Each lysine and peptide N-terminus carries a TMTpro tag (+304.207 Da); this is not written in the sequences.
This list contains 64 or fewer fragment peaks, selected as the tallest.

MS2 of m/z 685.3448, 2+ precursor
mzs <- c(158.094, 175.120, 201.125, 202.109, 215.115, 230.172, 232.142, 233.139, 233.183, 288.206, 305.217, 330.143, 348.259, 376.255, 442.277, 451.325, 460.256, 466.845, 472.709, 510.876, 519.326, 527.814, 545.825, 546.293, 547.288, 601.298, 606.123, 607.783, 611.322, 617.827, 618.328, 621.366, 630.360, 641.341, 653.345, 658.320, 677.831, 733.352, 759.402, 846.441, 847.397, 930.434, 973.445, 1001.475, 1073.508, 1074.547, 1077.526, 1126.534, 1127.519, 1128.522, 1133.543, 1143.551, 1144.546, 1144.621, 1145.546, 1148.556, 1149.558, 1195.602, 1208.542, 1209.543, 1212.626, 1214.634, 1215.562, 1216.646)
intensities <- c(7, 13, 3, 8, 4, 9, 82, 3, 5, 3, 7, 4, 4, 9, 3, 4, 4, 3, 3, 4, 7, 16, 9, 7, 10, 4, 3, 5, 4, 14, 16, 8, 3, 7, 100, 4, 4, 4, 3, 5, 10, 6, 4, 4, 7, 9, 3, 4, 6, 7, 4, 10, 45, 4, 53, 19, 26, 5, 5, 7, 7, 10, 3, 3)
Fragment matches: 175.12 = y1 | 232.14 = y2 | 460.26 = y4 | 547.29 = y5 | 733.35 = y7 | 847.40 = y8 | 376.26 = b1 | 158.09 = y1-NH3 | 215.12 = y2-NH3 | 330.14 = y3-NH3 | 658.32 = y6-H2O | 930.43 = y9-CH4SO | 630.36 = b4-CH4SO | 759.40 = b5-CH4SO | 846.44 = b6-CH4SO | 1074.55 = b8-CH4SO | 348.26 = a1 | 653.35 = precursor-CH4SO 2+ | 305.22 = tag ion
Assignment: AM(ox)NGESLDGR
Confidence: almost certain, 99%
Could also be: none
Precursor mass error: +8.9 ppm
Explained intensity: 42%
Bonds covered: 7 of 9
Protein match: RNA-binding protein 3 (Rbm3, O89086)
Protein's organism: Mus musculus
Neutral mass: 1368.675 Da

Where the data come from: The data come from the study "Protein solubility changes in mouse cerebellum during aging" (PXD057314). The sample was sourced from Mus musculus. Conditions of this sample: run type: fraction series; material: cerebellum; fraction: 42. The proteins had been digested by trypsin. Spectra from Orbitrap Exploris 480, fragmentation method HCD.